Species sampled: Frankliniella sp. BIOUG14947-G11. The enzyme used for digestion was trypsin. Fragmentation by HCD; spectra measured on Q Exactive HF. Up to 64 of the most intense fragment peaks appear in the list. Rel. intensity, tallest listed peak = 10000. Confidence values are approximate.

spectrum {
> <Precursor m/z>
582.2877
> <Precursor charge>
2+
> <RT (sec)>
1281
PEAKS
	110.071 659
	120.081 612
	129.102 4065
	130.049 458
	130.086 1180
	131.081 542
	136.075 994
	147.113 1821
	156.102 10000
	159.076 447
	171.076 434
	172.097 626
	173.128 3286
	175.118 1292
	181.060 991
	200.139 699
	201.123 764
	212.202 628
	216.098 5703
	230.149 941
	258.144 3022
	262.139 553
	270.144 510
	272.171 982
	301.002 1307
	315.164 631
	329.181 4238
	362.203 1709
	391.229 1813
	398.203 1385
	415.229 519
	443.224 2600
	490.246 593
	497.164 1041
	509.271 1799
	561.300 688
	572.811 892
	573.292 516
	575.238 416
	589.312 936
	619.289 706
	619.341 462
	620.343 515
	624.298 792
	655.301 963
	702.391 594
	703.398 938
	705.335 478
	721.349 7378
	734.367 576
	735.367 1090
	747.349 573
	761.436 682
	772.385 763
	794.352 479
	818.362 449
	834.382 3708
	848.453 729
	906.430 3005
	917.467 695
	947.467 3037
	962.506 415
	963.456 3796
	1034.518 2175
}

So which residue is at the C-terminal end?
Lysine (K)

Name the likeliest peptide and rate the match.
1. K(lac)GANPDFSQK [90%]

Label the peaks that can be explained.
147.113 y1 | 362.203 y3 | 509.271 y4 | 624.298 y5 | 721.349 y6 | 906.430 y8 | 963.456 y9 | 258.144 b2 | 329.181 b3 | 443.224 b4 | 655.301 b6 | 129.102 y1-H2O | 130.086 y1-NH3 | 818.362 y7-NH3 | 173.128 a1 | 230.149 a2 | 415.229 a4 | 120.081 imm. F

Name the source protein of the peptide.
LOW QUALITY PROTEIN: vitellogenin (LOC113214498, A0A6J1T7S5, Frankliniella occidentalis), residues 1992 to 2001; the same sequence is also encoded elsewhere (other genes: 8).

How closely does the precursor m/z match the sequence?
We calculate m/z 582.2882, so the error is -0.9 ppm.